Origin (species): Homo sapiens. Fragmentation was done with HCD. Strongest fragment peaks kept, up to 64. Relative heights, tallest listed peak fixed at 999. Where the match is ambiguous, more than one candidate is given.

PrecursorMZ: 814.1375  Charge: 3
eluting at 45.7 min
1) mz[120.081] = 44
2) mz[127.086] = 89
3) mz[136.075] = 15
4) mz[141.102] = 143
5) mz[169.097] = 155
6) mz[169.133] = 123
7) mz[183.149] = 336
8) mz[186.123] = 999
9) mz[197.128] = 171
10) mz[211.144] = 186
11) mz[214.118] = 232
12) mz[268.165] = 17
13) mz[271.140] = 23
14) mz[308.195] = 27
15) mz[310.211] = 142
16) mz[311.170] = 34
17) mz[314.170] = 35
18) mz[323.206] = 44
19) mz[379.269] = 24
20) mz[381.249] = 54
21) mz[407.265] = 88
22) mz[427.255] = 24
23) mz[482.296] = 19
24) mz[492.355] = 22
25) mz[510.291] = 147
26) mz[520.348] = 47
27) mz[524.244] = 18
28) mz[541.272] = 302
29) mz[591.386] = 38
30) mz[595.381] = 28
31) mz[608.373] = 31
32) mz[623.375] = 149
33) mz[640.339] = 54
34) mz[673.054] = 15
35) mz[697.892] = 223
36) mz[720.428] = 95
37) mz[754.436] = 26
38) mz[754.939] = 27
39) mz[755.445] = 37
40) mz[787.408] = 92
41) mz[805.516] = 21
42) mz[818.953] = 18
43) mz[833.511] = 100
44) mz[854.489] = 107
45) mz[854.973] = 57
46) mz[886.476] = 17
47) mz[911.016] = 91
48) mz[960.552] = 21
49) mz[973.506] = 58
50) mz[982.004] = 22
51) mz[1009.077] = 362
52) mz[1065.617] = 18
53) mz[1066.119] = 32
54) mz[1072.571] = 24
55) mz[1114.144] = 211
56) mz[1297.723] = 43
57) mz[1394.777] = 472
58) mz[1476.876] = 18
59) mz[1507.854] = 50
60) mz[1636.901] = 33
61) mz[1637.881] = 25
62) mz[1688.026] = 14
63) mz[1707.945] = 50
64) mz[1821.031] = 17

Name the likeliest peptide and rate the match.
{"NVPLPVIAELPPKVSVFVPPRDG": 0.99}

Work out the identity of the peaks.
y5+ at 541.272; y5++ at 271.140; y6+ +V at 640.339; y7+ +F at 787.408; y8+ +V at 886.476; y9+ +S at 973.506; y10+ +V at 1072.571; y12+ +PK at 1297.723; y13+ +P at 1394.777; y13++ at 697.892; y14+ +L at 1507.854; y14++ at 754.436; y15+ +E at 1636.901; y15++ at 818.953; y16+ +A at 1707.945; y17+ +I at 1821.031; y17++ at 911.016; y18++ +V at 960.552; y19++ +P at 1009.077; y20++ +L at 1065.617; y21++ +P at 1114.144; b2+ +NV at 214.118; b3+ +P at 311.170; y5-NH3+ at 524.244; a2+ at 186.123; int VP-CO at 169.133; int PL-CO at 183.149; int VP at 197.128; int PL at 211.144; int PLP at 308.195; int VPL at 310.211; int IAE at 314.170; int PPK at 323.206; int PVIA at 381.249; int VPLP at 407.265; int IAEL at 427.255; int PVIAE at 510.291; int PLPVI at 520.348; int PLPVIA at 591.386; int PPKVSV at 608.373; int PVIAEL at 623.375; imm(F) at 120.081; y14++ iso1 at 754.939; y14++ iso2 at 755.445; y20++ iso1 at 1066.119

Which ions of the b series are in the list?
b2 and b3.

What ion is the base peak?
The ion observed at m/z 186.123 is a2+. It represents the first 2 residues (NV), charge 1+, minus CO.

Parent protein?
Immunoglobulin heavy constant mu (IGHM, P01871), residues 100 to 122; the same sequence is also encoded elsewhere (other genes: 1).

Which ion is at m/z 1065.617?
The peak at m/z 1065.617 is assigned to y20++, which represents the last 20 residues (LPVIAELPPKVSVFVPPRDG), charge 2+.